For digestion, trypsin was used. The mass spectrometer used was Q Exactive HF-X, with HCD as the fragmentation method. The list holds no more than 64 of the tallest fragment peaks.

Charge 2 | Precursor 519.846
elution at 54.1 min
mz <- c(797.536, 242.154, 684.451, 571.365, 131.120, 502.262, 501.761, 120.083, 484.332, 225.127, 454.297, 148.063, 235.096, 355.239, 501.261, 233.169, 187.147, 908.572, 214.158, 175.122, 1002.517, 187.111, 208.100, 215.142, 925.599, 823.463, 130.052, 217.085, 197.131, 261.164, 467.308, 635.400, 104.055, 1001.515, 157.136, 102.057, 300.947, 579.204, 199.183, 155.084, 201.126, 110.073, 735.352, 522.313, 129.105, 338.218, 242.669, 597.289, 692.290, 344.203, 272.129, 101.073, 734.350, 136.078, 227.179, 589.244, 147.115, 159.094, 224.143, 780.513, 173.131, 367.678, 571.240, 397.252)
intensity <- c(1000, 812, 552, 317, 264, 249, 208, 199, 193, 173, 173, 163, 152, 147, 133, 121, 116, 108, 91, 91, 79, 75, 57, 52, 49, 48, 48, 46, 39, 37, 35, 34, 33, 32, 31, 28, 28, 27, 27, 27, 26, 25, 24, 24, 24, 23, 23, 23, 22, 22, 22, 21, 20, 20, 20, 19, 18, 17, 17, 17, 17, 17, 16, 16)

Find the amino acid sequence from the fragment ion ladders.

The precursor at m/z 519.846 with charge 2+ has a neutral mass of 1037.677 Da.

The y ladder begins at 19.018 (water plus a proton) and is read from the C-terminus:
y1 175.122: +156.104 = R
y ion 484.332: +309.210 = a gap of unknown composition
y ion 571.365: +87.033 = S
y ion 684.451: +113.086 = L/I
y ion 797.536: +113.085 = L/I
y ion 925.599: +128.063 = Q
The last y ion falls 113.09 short of MH+, which corresponds to L/I

The b ions, taken from the N-terminus, build up from a proton (1.007):
b2 242.154: +241.147 = a mass that would fit L/I + Q
b3 355.239: +113.085 = L/I

Partial sequence: LQLLS[309.210 Da]R. Each L may be isoleucine.

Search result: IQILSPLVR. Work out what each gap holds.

309.210 Da is PLV, whose residues add up to 309.205.
Its calculated mass is 1037.660 Da, and the precursor gives 1037.677.

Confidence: confident, 99%
Annotated peaks: 797.536 [y7], 242.154 [b2], 684.451 [y6], 571.365 [y5], 484.332 [y4], 225.127 [b2-NH3], 454.297 [y8-H2O²⁺], 355.239 [b3], 908.572 [y8-NH3], 214.158 [a2], 175.122 [y1], 925.599 [y8], 467.308 [y4-NH3], 199.183 [int IL-CO], 201.126 [int LS], 242.669 [y4²⁺], 101.073 [imm(Q)], 227.179 [int IL], 224.143 [b2-H2O], 780.513 [y7-NH3], 173.131 [int LS-CO], 397.252 [int SPLV]